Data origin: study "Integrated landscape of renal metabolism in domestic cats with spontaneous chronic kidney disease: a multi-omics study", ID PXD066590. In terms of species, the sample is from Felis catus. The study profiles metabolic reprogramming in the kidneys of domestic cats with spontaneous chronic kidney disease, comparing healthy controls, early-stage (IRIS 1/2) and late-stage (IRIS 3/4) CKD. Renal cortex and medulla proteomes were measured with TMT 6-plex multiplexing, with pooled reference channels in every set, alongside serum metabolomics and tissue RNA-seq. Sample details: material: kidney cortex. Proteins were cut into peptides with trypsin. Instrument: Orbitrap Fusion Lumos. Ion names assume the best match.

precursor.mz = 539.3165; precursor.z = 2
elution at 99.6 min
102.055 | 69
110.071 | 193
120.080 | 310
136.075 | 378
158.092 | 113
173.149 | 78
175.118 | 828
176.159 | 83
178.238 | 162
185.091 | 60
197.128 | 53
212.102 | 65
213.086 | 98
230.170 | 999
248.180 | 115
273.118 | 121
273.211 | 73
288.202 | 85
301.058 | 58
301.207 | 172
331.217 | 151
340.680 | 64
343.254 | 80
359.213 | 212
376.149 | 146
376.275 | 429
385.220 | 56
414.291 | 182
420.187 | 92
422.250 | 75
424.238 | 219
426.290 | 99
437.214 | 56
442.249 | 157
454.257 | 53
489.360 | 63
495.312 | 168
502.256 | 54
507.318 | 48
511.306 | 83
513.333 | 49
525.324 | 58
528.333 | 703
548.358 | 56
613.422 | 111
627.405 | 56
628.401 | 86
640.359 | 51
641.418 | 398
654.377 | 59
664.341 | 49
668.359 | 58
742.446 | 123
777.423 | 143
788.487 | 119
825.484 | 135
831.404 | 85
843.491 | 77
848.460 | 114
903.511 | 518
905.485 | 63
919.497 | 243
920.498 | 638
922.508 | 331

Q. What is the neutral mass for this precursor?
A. 1076.618 Da, where the mass equals 2 times (m/z − 1.00728).

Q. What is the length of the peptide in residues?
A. The peptide is 7 residues long.

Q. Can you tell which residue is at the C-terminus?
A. Arginine (R)

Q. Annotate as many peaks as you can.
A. {"y1": 175.12, "y3": 437.21, "y5": 664.34, "y6": 777.42, "b1": 301.21, "b2": 414.29, "b3": 528.33, "b4": 641.42, "b5": 788.49, "b6": 903.51, "y1-NH3": 158.09, "y2-NH3": 273.12, "y3-NH3": 420.19, "b3-NH3": 511.31, "a1": 273.21, "a4": 613.42, "imm. F": 120.08, "intact tag": 230.17}

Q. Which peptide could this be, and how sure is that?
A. (tmt)-ALNIFDR
Certainty: secure
Competing matches: none found

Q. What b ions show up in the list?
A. b1, b2, b3, b4, b5 and b6.

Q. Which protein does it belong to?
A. Arginine-hydroxylase NDUFAF5, mitochondrial (NDUFAF5, A0ABI7XH11), residues 43 to 49.

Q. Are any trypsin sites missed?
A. Missed cleavages: none.